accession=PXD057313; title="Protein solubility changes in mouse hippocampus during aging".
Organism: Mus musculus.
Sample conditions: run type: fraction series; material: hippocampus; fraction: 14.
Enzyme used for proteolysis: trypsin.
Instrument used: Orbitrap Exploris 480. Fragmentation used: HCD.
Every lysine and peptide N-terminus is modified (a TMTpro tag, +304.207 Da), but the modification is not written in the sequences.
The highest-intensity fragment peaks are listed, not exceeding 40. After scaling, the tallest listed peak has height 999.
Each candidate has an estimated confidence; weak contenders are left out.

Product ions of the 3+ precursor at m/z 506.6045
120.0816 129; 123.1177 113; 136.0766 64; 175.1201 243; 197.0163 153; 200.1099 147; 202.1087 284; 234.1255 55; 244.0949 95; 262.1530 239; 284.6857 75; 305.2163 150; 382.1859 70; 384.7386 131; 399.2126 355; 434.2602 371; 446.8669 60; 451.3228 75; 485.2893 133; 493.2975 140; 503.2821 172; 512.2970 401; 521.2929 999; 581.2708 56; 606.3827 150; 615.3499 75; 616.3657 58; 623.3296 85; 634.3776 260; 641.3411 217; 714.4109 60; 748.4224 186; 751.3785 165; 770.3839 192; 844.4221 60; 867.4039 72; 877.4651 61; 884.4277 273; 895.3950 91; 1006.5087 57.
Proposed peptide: ESINEELHSR, probability 0.99
Elemental formula: C57[13C]7H105N17[15N]2O23 | Intensity explained: 74% | Bonds covered: 9 of 9 | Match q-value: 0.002 | Protein: Sodium/hydrogen exchanger 4 (Slc9a4, Q8BUE1) | Precursor neutral mass: 1516.792 Da | Order not shown by the fragments: none
Explained peaks: 175.12 -> y1, 262.15 -> y2, 399.21 -> y3, 200.11 -> y3++, 512.30 -> y4, 641.34 -> y5, 770.38 -> y6, 884.43 -> y7, 434.26 -> b1, 521.29 -> b2, 634.38 -> b3, 748.42 -> b4, 877.47 -> b5, 1006.51 -> b6, 382.19 -> y3-NH3, 623.33 -> y5-H2O, 867.40 -> y7-NH3, 503.28 -> b2-H2O, 616.37 -> b3-H2O, 493.30 -> a2, 606.38 -> a3, 244.09 -> int(NE), 305.22 -> intact tag